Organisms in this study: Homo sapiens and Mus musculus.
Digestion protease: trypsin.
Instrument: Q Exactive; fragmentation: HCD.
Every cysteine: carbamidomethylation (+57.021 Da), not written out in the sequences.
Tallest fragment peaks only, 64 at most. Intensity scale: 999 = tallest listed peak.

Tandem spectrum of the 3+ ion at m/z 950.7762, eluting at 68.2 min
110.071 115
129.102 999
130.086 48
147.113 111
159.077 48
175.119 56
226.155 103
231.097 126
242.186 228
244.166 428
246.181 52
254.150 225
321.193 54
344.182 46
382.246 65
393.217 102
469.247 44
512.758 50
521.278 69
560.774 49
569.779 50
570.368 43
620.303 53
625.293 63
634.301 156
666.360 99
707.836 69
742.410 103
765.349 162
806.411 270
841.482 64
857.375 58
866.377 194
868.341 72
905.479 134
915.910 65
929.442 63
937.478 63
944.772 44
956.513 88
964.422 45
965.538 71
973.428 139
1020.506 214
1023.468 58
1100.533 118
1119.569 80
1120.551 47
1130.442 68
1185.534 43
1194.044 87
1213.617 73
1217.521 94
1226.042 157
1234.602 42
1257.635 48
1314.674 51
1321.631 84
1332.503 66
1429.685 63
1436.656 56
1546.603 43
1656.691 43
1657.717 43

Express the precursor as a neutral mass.
By the relation M = (m/z − 1.00728) × 3, M is 2849.307 Da.

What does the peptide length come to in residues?
26 residues in total.

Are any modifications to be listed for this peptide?
Yes, the following: oxidation on M24.

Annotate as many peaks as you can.
147.113: y1+ +K, 246.181: y2+ +V, 393.217: y3+ +M(+15.99), 521.278: y4+ +Q, 806.411: y7+ +GDL, 905.479: y8+ +V, 1020.506: y9+ +D, 1119.569: y10+ +V, 1234.602: y11+ +D, 1321.631: y12+ +S, 1436.656: y13+ +D, 1226.042: y22++, 159.077: b2+ +GT, 937.478: b9+, 469.247: b9++, 512.758: b10++ +S, 569.779: b11++ +N, 634.301: b12++ +E, 707.836: b13++ +F, 765.349: b14++ +D, 866.377: b16++ +SD, 915.910: b17++ +V, 973.428: b18++ +D, 129.102: y1-H2O+, 130.086: y1-NH3+, 742.410: y7-CH4SO+, 841.482: y8-CH4SO+, 956.513: y9-CH4SO+, 1257.635: y12-CH4SO+, 1194.044: y22-CH4SO++, 1217.521: y22-NH3++, 254.150: b3-H2O+, 382.246: b4-H2O+, 1120.551: b11-H2O+, 560.774: b11-H2O++, 625.293: b12-H2O++, 857.375: b16-H2O++, 964.422: b18-H2O++, 244.166: a3+, 929.442: precursor-CH4SO+++, 944.772: precursor-H2O+++, 226.155: int. KP, 242.186: int. LK, 110.071: immonium H

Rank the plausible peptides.
GTLKPDSTHSNEFDSDVDVGDLQM(+15.99)VK, 0.99

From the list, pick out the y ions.
y1, y2, y3, y4, y7, y8, y9, y10, y11, y12, y13 and y22.

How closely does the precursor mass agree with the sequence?
The calculated m/z equals 950.7748; accordingly, the error equals +1.5 ppm.